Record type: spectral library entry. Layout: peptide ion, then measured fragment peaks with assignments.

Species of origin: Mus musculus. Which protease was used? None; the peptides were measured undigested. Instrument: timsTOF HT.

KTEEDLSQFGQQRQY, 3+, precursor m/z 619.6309
779.38[100] "y6"
931.44[96] "b8"
463.73[76] "y7^2"
716.35[55] "b6"
838.91[44]
932.43[44]
926.45[39] "y7"
762.35[39] "y6-NH3"
722.36[34] "y5"
603.26[32] "b5"
466.24[31] "y3"
549.49[26]
913.43[23] "b8-H2O"
594.30[23] "y4"
621.25[22]
880.68[21]
803.38[20] "b7"
774.37[20] "b13^2"
592.31[18]
541.34[18]
550.26[17]
373.33[17]
410.71[16]
403.69[16]
518.75[16]
568.27[16] "b10^2"
457.22[15] "b8-H2O^2"
451.40[15]
352.68[15]
517.25[15]
479.79[14]
803.37[14]
380.19[14]
903.55[14]
455.21[14] "y7-NH3^2"
621.30[14]
368.97[14]
570.31[14]
348.31[13]
705.33[13] "y5-NH3"
553.94[13]
361.68[13] "y5^2"
785.36[13] "b7-H2O"
810.46[13]
559.60[13]
578.27[13]
410.38[12]
467.93[12]
785.38[12]
425.35[12]
896.41[12]
473.41[12]
505.87[12]
838.41[12] "b14^2"
344.65[12]
412.79[12]
415.52[12]
419.34[12]
456.23[12]
504.58[12]
555.26[12]
584.25[12]
879.52[12]
664.24[12]
300.88[11]
453.31[11]
434.83[11]
488.23[11] "b4"
570.98[11]
600.38[11]
358.67[11] "b6^2"
408.71[11]
438.93[11]
510.37[11]
554.54[11]
602.61[11]
720.24[11]
409.13[11]
505.91[11]
496.12[11]
513.24[11]
691.83[11]
731.40[11]
492.83[10]
666.69[10]
508.30[10]
410.79[10]
446.82[10]
496.82[10]
564.89[10]
757.81[10]
306.07[10]
412.38[10]
423.26[10]
445.82[10]
461.29[10]
510.81[10]
567.77[10]
670.67[10]
380.91[10]
Conf.: 0.99